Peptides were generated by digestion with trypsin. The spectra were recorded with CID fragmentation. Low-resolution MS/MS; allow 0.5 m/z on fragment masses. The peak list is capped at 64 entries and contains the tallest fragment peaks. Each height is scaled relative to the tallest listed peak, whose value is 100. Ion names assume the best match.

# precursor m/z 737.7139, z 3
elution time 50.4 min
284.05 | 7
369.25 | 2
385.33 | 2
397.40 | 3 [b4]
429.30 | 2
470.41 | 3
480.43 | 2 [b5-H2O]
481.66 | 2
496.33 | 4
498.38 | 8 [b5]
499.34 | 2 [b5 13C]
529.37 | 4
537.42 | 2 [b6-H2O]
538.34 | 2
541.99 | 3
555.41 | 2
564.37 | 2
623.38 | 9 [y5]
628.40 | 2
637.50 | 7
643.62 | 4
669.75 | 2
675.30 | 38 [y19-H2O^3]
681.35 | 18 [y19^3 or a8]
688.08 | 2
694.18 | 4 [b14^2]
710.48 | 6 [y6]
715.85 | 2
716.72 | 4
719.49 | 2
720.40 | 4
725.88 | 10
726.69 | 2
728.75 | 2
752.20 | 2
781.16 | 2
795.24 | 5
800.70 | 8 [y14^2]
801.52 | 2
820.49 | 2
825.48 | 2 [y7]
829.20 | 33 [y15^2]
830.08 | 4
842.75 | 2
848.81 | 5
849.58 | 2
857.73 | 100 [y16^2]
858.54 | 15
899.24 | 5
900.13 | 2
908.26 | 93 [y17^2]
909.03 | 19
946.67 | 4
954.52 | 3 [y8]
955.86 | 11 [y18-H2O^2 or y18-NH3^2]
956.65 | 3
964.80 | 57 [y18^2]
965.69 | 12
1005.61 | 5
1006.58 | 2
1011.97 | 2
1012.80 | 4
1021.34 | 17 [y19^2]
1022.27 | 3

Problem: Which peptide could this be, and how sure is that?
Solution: GIILTGGPASVYKEDSPTYSR
Confidence in the match: 99%
Also possible: none found

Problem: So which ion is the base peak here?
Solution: m/z 857.73 corresponds to y16^2, i.e. the last 16 residues (GGPASVYKEDSPTYSR), charge 2+.